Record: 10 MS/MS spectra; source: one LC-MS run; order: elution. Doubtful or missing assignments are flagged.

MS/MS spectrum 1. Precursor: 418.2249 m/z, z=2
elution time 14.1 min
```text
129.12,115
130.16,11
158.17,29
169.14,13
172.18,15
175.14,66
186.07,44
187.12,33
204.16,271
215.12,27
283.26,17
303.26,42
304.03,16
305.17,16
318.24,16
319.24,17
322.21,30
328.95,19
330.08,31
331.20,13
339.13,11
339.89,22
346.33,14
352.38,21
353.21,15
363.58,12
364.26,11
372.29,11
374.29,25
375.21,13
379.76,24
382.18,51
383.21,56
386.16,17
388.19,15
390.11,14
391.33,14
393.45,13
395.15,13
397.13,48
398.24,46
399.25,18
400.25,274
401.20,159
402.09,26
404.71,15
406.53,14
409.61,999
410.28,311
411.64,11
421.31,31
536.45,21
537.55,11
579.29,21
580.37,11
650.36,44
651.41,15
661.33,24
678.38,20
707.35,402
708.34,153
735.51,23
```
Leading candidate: KGNDVFR
ID confidence: 0.95
Matched intensity: 48% | Taxon: Butyrivibrio fibrisolvens | Residues the ladder does not order: none
Marked peaks: 175.14 -> y1 | 186.07 -> b2 | 322.21 -> y2 | 397.13 -> b4-H2O | 409.61 -> parent-H2O++ | 421.31 -> y3 | 536.45 -> y4 | 650.36 -> y5 | 651.41 -> y5 isotope | 661.33 -> b6 | 707.35 -> y6 | 708.34 -> y6 isotope

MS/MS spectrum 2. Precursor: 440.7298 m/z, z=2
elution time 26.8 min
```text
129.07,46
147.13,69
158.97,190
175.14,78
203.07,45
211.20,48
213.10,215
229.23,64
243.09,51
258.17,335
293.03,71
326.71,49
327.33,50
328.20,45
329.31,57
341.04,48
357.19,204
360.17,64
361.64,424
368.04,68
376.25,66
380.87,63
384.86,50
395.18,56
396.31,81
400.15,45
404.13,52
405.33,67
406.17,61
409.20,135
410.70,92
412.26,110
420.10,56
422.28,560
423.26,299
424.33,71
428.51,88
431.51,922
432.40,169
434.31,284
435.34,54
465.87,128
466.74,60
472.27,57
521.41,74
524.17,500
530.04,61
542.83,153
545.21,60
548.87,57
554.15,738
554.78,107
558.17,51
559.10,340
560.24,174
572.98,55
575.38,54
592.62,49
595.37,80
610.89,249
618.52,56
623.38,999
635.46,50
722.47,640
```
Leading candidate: SAVVDYAR
ID confidence: 0.90
Matched intensity: 44% | Taxon: Butyrivibrio fibrisolvens | Residues the ladder does not order: S1-A2
Marked peaks: 158.97 -> b2 | 175.14 -> y1 | 258.17 -> b3 | 357.19 -> b4 | 361.64 -> y6++ | 409.20 -> y3 | 431.51 -> parent-H2O++ | 472.27 -> b5 | 524.17 -> y4 | 623.38 -> y5 | 635.46 -> b6 | 722.47 -> y6

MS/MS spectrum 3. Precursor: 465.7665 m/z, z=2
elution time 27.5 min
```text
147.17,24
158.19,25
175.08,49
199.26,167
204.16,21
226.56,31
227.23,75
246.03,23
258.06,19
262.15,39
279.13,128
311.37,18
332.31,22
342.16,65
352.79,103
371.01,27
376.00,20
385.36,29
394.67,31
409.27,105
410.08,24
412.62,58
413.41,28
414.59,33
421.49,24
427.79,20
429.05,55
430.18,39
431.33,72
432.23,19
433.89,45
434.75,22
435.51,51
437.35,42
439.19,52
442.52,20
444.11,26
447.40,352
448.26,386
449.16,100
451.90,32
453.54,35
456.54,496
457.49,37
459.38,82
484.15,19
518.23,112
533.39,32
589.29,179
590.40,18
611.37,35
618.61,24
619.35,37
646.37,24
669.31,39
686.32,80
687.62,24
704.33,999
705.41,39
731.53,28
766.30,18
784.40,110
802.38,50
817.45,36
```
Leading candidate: no reliable match

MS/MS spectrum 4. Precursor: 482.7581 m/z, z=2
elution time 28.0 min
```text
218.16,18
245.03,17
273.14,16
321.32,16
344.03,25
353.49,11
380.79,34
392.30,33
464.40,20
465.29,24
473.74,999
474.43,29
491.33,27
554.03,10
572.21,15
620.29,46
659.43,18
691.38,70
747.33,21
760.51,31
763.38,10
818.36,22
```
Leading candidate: GFTQEAIAK
ID confidence: 0.55
Close rivals: other (prob. 0.45)
Marked peaks: 218.16 -> y2 | 380.79 -> y7++ | 473.74 -> parent-H2O++ | 747.33 -> b7 | 760.51 -> y7 | 818.36 -> b8

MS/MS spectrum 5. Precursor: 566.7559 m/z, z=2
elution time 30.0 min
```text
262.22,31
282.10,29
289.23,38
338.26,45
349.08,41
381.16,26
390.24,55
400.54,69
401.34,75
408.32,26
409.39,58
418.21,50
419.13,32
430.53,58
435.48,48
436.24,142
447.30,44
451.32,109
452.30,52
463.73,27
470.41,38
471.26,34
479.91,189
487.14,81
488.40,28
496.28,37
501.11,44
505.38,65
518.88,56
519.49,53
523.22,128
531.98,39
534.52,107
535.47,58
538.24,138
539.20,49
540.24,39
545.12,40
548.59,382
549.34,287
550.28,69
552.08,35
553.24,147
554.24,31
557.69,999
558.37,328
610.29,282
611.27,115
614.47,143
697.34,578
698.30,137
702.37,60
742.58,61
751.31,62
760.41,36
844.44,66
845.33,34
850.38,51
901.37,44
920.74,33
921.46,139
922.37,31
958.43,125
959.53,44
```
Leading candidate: no peptide assigned

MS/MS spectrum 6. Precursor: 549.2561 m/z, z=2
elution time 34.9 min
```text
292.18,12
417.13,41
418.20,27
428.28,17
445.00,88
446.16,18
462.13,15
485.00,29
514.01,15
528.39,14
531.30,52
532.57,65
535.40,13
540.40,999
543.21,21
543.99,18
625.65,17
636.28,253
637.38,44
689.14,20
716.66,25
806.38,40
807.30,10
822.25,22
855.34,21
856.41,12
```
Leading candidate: QYGISMQDR
ID confidence: 0.70
Close rivals: other (prob. 0.30)
Marked peaks: 292.18 -> b2 | 418.20 -> y3 | 540.40 -> parent-H2O++ | 636.28 -> y5 | 637.38 -> y5 isotope | 806.38 -> y7 | 807.30 -> y7 isotope

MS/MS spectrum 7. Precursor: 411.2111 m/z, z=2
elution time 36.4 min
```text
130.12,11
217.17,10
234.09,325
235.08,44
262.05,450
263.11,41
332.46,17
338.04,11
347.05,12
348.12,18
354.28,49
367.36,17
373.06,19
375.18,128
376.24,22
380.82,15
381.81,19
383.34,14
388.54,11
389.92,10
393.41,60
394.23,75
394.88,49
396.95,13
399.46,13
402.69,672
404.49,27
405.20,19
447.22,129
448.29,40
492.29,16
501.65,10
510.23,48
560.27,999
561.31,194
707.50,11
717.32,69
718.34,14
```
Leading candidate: NFLDNAK
ID confidence: 0.65
Close rivals: other (prob. 0.35)
Marked peaks: 234.09 -> a2 | 262.05 -> b2 | 354.28 -> y6++ | 375.18 -> b3 | 376.24 -> b3 isotope | 447.22 -> y4 | 448.29 -> y4 isotope | 560.27 -> y5 | 561.31 -> y5 isotope

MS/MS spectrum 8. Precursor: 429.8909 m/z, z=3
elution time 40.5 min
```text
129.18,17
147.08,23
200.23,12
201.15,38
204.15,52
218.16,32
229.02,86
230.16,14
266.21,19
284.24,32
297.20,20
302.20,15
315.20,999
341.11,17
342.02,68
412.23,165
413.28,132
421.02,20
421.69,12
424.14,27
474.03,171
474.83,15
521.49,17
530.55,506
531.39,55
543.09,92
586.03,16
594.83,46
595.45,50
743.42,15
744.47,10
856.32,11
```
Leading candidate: VEIPESWKDGK
ID confidence: 0.90
Matched intensity: 45% | Taxon: Butyrivibrio fibrisolvens | Residues the ladder does not order: P4-D9
Marked peaks: 147.08 -> y1 | 201.15 -> a2 | 204.15 -> y2 | 229.02 -> b2 | 342.02 -> b3 | 412.23 -> b7-H2O++ | 424.14 -> parent-H2O+++ | 474.03 -> y8++ | 530.55 -> y9++ | 543.09 -> b9++ | 594.83 -> y10++

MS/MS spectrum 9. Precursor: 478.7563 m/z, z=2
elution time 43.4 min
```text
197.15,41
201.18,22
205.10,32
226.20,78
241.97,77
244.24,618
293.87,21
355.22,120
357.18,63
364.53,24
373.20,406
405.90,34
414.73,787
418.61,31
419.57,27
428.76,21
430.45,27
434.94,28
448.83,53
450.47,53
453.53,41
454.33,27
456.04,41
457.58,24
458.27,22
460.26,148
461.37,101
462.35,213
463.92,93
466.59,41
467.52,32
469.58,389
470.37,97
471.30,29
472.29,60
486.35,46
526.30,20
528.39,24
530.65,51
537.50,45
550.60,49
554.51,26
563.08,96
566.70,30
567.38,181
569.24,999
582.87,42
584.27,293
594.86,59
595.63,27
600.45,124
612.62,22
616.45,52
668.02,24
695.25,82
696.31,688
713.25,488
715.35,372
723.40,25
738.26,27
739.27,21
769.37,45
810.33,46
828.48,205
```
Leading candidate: GALDNLEPK
ID confidence: 0.99
Matched intensity: 59% | Taxon: Butyrivibrio fibrisolvens | Residues the ladder does not order: G1-A2, P8-K9
Marked peaks: 226.20 -> y2-H2O | 244.24 -> y2 | 355.22 -> y3-H2O | 357.18 -> b4 | 373.20 -> y3 | 414.73 -> y7++ | 469.58 -> parent-H2O++ | 486.35 -> y4 | 584.27 -> b6 | 600.45 -> y5 | 695.25 -> b7-H2O | 696.31 -> b7-NH3 | 713.25 -> b7 | 715.35 -> y6 | 828.48 -> y7

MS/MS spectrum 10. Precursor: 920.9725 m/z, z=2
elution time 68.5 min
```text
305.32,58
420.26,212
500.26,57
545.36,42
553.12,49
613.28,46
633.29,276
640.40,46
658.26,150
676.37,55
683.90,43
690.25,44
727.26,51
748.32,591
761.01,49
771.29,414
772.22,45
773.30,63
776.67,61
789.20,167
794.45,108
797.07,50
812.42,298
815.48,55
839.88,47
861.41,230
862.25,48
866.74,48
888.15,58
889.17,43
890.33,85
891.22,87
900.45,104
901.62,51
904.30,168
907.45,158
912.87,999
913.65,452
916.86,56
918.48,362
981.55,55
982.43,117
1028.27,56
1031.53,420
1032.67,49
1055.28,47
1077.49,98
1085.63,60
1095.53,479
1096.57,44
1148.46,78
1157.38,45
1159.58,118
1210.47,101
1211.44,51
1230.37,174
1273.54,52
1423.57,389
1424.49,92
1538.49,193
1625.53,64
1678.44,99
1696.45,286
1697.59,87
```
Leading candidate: no confident match

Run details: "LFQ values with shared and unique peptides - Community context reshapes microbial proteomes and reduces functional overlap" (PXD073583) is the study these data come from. Cell pellets sonicated, proteins separated by SDS-PAGE with in-gel digestion, or S-Trap plus basic pH reversed-phase fractionation for pairwise pellets; supernatants enriched with StrataClean beads then gel. C18 nanoLC, CID data-dependent MS/MS on LTQ Orbitrap, Velos Pro or Elite. Recorded for this sample: medium: YCFA medium. Digest: trypsin. Dissociation method: CID. Low-resolution MS/MS; allow 0.5 m/z on fragment masses.